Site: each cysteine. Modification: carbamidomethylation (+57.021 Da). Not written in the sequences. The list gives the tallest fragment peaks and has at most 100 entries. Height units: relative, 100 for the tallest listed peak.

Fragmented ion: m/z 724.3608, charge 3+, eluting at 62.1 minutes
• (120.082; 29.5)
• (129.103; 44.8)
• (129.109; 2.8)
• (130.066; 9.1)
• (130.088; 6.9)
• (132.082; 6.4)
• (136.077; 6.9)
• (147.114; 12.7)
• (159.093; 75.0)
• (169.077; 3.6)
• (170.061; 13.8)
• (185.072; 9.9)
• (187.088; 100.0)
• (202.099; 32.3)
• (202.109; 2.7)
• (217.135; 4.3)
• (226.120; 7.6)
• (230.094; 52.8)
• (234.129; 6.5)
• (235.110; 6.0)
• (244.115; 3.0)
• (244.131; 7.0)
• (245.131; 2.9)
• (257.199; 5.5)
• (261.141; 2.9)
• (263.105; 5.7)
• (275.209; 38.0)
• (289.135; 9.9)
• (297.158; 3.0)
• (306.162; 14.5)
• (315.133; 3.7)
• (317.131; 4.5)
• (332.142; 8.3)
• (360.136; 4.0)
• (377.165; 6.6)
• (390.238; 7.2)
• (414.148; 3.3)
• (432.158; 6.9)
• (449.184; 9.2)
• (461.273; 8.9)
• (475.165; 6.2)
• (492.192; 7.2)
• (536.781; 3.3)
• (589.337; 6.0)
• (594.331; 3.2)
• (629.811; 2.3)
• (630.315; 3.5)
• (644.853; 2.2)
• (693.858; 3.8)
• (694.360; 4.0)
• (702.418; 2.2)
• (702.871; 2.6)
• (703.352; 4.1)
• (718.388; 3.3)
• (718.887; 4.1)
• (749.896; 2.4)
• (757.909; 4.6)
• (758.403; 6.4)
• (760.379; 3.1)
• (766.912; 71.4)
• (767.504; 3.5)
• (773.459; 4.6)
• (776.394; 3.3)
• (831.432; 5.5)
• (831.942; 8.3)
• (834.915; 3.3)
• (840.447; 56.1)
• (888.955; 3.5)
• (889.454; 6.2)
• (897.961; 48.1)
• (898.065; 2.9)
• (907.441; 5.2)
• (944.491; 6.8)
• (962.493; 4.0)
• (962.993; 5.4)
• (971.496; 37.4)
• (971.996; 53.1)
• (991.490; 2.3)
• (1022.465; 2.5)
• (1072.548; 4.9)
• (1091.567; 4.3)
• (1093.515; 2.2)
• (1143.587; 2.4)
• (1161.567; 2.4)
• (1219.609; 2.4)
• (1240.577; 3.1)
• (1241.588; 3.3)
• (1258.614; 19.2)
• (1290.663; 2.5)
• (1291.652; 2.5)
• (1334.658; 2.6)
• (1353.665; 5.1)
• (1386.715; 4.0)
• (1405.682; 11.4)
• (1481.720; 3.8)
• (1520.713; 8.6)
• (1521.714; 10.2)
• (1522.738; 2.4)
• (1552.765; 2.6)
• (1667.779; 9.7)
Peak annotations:
* 147.114 = y_1
* 275.209 = y_2
* 390.238 = y_3
* 461.273 = y_4
* 589.337 = y_5
* 702.418 = y_6
* 773.459 = y_7
* 594.331 = y_10++
* 644.853 = y_11++
* 718.388 = y_12++
* 766.912 = y_13++
* 840.447 = y_14++
* 897.961 = y_15++
* 971.496 = y_16++
* 230.094 = b_1
* 377.165 = b_2
* 492.192 = b_3
* 129.103 = y_1-H2O
* 130.088 = y_1-NH3
* 257.199 = y_2-H2O
* 757.909 = y_13-H2O++
* 758.403 = y_13-NH3++
* 831.432 = y_14-H2O++
* 831.942 = y_14-NH3++
* 888.955 = y_15-H2O++
* 889.454 = y_15-NH3++
* 962.493 = y_16-H2O++
* 962.993 = y_16-NH3++
* 202.099 = a_1
* 217.135 = int(FP-CO)
* 235.110 = int(FD-CO)
* 244.131 = int(DK)
* 245.131 = int(FP)
* 263.105 = int(FD)
* 315.133 = int(QAD)
* 120.082 = immonium F
* 159.093 = immonium W
* 718.887 = y_12++ isotope
* 971.996 = y_16++ isotope
Peptide call: (carb)-WFDFPFTREEALQADKK
Assignment confidence: possible
Alternative assignments: none found
Precursor neutral mass: 2170.061 Da

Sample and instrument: For digestion, trypsin was used. Peptides were fragmented with HCD and the spectra were recorded on Orbitrap Exploris 480.